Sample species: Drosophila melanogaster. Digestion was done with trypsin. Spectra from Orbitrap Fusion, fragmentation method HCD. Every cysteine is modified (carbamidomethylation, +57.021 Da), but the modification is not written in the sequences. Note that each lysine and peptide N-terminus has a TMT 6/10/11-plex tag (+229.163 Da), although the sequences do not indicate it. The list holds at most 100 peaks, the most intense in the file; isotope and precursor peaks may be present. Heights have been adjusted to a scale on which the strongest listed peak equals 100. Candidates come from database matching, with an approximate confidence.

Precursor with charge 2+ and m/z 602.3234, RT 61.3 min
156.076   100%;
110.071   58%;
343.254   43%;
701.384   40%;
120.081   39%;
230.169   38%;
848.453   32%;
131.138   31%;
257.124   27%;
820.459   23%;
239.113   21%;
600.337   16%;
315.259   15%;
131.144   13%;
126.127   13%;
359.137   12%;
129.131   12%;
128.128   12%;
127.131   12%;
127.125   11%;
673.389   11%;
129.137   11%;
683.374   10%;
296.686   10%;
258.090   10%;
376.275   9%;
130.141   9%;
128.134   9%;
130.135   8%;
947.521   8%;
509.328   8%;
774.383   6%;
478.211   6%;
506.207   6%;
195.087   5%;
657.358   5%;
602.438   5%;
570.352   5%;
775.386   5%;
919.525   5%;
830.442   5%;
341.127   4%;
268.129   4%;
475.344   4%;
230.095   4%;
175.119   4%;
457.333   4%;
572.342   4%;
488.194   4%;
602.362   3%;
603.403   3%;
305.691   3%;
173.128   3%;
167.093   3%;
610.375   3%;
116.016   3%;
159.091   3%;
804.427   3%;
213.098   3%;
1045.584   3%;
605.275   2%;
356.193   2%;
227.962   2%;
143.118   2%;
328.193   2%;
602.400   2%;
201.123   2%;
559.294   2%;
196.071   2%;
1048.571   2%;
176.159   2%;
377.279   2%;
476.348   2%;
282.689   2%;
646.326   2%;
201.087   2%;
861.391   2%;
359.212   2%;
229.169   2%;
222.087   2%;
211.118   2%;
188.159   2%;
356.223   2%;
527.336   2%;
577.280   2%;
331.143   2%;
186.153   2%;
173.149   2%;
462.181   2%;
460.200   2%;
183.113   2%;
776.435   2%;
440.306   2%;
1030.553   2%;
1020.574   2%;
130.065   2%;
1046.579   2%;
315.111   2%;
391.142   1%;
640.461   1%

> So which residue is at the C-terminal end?
H, histidine.

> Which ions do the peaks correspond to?
  156.076 y1+
  110.071 immonium H
  343.254 b1+
  701.384 b4+
  120.081 immonium F
  230.169 intact tag
  848.453 b5+
  131.138 tag reporter
  257.124 y2+
  820.459 a5+
  239.113 y2-H2O+
  600.337 b3+
  315.259 a1+
  131.144 tag reporter
  126.127 tag reporter
  359.137 PCT internal
  129.131 tag reporter
  128.128 tag reporter
  127.131 tag reporter
  127.125 tag reporter
  673.389 a4+
  129.137 tag reporter
  683.374 b4-H2O+
  258.090 PC internal
  130.141 tag reporter
  128.134 tag reporter
  130.135 tag reporter
  947.521 b6+
  506.207 PCTF internal
  919.525 a6+
  830.442 b5-H2O+
  341.127 PCT-H2O internal
  230.095 PC-CO internal
  572.342 a3+
  173.128 VT-CO internal
  605.275 PCTFV internal
  356.193 y3+
  201.123 VT internal
  1048.571 b7+
  861.391 y7+
  183.113 VT-H2O internal
  440.306 b2+
  1030.553 b7-H2O+
  1020.574 a7+

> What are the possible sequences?
LPCTFVTH
Posterior probability: 0.99

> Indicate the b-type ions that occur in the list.
b1, b2, b3, b4, b5, b6 and b7.

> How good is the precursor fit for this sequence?
Theoretical m/z = 602.3233, thus error = +0.1 ppm.

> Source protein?
Protein 4.1 homolog (cora, Q9V8R9), residues 140 to 147; number of other genes with the same peptide: 1.

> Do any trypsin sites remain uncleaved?
Zero missed sites.